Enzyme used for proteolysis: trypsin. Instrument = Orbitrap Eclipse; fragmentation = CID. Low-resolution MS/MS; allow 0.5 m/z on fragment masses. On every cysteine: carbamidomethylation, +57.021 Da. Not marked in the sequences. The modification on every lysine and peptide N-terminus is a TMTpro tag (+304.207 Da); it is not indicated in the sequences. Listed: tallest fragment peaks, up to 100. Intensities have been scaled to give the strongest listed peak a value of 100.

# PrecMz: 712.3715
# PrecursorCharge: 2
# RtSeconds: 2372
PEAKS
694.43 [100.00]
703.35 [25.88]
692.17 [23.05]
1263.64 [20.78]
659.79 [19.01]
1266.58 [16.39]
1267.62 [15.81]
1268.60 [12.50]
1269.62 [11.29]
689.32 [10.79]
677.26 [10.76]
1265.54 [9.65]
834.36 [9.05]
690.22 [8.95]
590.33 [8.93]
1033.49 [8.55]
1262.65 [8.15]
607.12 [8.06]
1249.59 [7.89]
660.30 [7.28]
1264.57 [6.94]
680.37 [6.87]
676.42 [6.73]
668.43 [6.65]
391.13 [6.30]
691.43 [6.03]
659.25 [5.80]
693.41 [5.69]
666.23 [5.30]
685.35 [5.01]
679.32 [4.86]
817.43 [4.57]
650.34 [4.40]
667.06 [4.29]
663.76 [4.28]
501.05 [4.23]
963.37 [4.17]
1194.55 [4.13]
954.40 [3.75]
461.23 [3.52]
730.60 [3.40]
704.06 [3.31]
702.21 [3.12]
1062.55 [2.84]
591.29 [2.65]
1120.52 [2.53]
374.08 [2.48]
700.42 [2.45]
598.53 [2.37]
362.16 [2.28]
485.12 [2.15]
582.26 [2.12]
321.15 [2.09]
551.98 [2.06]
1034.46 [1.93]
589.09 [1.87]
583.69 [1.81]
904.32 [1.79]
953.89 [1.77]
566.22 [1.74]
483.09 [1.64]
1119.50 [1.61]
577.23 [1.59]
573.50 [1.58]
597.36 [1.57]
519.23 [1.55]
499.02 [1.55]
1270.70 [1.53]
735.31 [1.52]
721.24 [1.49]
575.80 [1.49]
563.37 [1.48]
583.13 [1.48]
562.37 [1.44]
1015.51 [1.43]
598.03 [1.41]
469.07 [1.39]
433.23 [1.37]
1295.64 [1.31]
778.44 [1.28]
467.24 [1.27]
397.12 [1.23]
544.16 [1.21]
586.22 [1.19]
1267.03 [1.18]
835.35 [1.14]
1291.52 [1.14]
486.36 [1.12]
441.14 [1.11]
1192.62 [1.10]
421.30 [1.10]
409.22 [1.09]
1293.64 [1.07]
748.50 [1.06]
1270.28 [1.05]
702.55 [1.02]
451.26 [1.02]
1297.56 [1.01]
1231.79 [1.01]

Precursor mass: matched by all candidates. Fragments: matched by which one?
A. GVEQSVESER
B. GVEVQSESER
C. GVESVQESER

Chosen: B (GVEVQSESER). The counts of b and y ions that match are 11 for A, 15 for B and 13 for C.

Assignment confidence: 0.99
Marked peaks:
m/z 362.16: b1
m/z 374.08: y3-NH3
m/z 391.13: y3
m/z 461.23: b2
m/z 590.33: b3
m/z 591.29: b3 iso1
m/z 607.12: y5
m/z 689.32: b4
m/z 703.35: parent-H2O++
m/z 817.43: b5
m/z 834.36: y7
m/z 835.35: y7 iso1
m/z 963.37: y8
m/z 1033.49: b7
m/z 1034.46: b7 iso1
m/z 1062.55: y9
m/z 1120.52: b8
m/z 1249.59: b9